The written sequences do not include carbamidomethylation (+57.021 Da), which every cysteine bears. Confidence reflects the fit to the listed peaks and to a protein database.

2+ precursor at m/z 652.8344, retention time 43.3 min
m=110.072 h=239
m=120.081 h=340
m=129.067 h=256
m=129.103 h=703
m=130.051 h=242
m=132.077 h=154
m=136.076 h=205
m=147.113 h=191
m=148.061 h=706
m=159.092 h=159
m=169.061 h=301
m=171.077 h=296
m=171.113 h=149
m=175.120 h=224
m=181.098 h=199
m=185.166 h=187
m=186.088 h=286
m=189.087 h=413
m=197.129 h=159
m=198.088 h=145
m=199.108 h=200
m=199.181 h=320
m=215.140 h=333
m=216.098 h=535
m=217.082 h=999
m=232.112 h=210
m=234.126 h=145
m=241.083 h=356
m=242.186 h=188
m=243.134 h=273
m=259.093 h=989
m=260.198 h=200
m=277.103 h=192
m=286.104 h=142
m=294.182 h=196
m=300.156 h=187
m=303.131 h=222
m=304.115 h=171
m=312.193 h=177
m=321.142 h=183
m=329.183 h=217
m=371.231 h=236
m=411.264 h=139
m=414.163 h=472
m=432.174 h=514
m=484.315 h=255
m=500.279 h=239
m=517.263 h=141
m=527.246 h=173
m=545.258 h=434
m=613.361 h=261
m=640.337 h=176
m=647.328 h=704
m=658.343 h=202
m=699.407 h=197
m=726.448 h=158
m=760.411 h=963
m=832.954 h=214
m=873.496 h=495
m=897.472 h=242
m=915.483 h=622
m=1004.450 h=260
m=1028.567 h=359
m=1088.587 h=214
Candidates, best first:
#1 TDSQILKELEE 99%
PTMs: none | Calculated mass: 1303.6507 Da | Error: +2.7 ppm | Backbone bonds with an ion: 8 of 10 | Protein: Insulin receptor (INSR, P06213) | Taxon: Homo sapiens | Measured neutral mass: 1303.654 Da | Peptide ends: one end was not made by the enzyme | Residues whose order the peaks leave open: T1-D2, K7-E8
Assignments: 130.051: y(1)-H2O+; 148.061: y(1)+; 189.087: a(2)+; 198.088: int SQ-H2O; 215.140: int EL-CO; 216.098: int SQ; 217.082: b(2)+; 242.186: int LK; 243.134: int EL; 259.093: y(2)-H2O+; 277.103: y(2)+; 286.104: b(3)-H2O+; 304.115: b(3)+; 329.183: int SQI; 371.231: int LKE; 414.163: b(4)-H2O+; 432.174: b(4)+; 484.315: int ILKE; 517.263: a(5)+; 527.246: b(5)-H2O+; 545.258: b(5)+; 640.337: b(6)-H2O+; 647.328: y(5)+; 658.343: b(6)+; 760.411: y(6)+; 873.496: y(7)+; 897.472: b(8)-H2O+; 915.483: b(8)+; 1028.567: b(9)+; 1088.587: y(9)+

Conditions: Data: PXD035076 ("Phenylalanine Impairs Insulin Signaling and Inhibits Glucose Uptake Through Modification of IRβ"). This sample is of Homo sapiens origin. Sample details: strain: HepG2; material: cells; genotype: ectopic expression of FLAG-tagged insulin receptor; extract: anti-FLAG immunoprecipitation of insulin receptor, on-bead trypsin digest. The proteins underwent trypsin digestion. Peptides were fragmented with HCD and the spectra were recorded on Orbitrap Fusion Lumos.